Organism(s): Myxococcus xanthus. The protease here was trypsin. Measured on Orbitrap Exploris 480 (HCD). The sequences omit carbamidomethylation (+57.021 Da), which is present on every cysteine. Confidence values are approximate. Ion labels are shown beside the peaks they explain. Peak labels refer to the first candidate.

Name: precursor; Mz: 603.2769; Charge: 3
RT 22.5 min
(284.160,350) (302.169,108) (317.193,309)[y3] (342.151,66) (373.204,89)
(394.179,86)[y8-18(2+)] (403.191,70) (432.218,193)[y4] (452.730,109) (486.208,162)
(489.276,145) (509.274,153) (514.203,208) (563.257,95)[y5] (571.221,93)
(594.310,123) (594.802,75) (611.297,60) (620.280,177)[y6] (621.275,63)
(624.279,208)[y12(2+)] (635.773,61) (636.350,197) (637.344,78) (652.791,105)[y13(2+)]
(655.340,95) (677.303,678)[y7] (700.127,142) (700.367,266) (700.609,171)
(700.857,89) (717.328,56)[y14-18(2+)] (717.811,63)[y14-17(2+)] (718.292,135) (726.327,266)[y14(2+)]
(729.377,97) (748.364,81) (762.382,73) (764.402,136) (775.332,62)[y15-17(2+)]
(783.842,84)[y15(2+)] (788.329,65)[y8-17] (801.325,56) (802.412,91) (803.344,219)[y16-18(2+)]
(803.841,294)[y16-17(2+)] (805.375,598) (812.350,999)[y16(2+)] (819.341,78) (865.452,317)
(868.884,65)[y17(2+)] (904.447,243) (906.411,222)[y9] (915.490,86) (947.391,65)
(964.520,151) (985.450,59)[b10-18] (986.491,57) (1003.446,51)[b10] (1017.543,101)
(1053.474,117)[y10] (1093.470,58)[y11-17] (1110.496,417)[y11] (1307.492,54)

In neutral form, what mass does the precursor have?
With 1.00728 as the proton mass, (m/z − 1.00728) × 3 = 1806.809 Da.

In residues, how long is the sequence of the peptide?
Residues: 18.

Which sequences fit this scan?
ALGDFGHGFTQGGMDAAR
Estimated probability: 0.99
Alternative assignments: nothing close
Further peaks fit a co-eluting peptide: ELVTQFGGSLR, charge 2, m/z 603.83; its peaks: 489.276 y5, 764.402 y7, 865.452 y8, 964.520 y9